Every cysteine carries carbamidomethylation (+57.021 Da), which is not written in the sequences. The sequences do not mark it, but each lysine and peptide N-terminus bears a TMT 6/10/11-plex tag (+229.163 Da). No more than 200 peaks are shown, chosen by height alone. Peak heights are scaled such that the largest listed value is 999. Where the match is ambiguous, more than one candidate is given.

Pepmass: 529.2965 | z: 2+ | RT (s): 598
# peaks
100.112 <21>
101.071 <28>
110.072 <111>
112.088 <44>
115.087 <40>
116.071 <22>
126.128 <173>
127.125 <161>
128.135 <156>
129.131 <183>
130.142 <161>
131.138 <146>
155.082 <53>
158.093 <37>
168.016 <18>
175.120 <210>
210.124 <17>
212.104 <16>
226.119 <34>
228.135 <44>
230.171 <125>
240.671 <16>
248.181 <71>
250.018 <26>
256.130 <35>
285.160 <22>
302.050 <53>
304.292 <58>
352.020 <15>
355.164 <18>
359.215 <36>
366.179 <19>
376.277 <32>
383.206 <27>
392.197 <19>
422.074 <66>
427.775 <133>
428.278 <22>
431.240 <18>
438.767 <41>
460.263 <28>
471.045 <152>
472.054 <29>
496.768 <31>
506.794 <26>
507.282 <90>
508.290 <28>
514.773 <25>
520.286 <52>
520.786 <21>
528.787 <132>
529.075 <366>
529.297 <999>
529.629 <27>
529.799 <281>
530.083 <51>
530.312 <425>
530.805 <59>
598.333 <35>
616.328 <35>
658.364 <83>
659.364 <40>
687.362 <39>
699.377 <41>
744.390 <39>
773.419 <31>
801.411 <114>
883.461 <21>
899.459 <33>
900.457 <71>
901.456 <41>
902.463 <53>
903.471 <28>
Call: ETPTPQR
Chance of being right: 0.90
Mods: only the fixed ones
Monoisotopic mass: 1056.5767 Da
Error: +1.7 ppm
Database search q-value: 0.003
Protein's organism: Rattus norvegicus
Measured neutral mass: 1056.578 Da
Order taken from the database: P3-T4, P5-Q6
Assignments:
- Q immonium, 101.071
- R-NH3 immonium, 112.088
- reporter, 126.128
- reporter, 127.125
- reporter, 128.135
- reporter, 129.131
- reporter, 130.142
- reporter, 131.138
- y1-NH3+, 158.093
- y1+, 175.120
- cleaved tag, 230.171
- b1+, 359.215
- y3-NH3+, 383.206
- b2+, 460.263
- parent-H2O++, 520.286
- parent-H2O++ isotope, 520.786
- parent++, 529.297
- parent++ isotope, 529.799
- y5+, 598.333
- b4+, 658.364
- b4+ isotope, 659.364
- y6+, 699.377

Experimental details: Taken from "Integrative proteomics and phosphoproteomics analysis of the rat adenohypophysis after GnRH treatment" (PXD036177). Material from Rattus norvegicus was analysed. Recorded for this sample: material: adenohypophysis; multiplexed conditions: negative control and GnRH (gonadorelin) treated. enzyme=trypsin. Fragmentation: HCD; instrument: Q Exactive HF.